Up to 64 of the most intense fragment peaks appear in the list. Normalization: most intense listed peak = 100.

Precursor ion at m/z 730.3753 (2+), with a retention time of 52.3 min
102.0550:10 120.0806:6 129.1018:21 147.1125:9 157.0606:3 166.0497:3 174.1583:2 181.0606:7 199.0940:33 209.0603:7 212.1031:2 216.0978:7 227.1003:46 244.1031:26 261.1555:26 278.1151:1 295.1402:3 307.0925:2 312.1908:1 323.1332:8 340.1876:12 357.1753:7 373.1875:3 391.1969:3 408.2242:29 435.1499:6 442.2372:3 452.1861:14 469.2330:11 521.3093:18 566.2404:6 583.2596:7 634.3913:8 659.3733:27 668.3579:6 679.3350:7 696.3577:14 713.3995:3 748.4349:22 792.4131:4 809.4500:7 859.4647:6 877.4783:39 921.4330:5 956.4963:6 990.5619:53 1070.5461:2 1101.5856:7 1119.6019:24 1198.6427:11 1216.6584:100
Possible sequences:
1. ENPELENLLFNK, probability 0.99
Matched intensity: 74% | Bond coverage: 10 of 11 | Measured neutral mass: 1458.736 Da | Order taken from the database: E1-N2
Fragment ions: 147.1125 [y1] | 261.1555 [y2] | 408.2242 [y3] | 521.3093 [y4] | 634.3913 [y5] | 748.4349 [y6] | 877.4783 [y7] | 990.5619 [y8] | 1119.6019 [y9] | 1216.6584 [y10] | 129.1018 [y1-H2O] | 391.1969 [y3-NH3] | 859.4647 [y7-H2O] | 1101.5856 [y9-H2O] | 1198.6427 [y10-H2O] | 323.1332 [b3-H2O] | 566.2404 [b5-NH3] | 921.4330 [b8-H2O] | 102.0550 [a1] | 216.0978 [a2] | 212.1031 [int NP] | 227.1003 [int PE] | 340.1876 [int PEL] | 357.1753 [int LEN] | 469.2330 [int PELE] | 696.3577 [int PELENL] | 120.0806 [imm. F]

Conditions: Digestion: trypsin.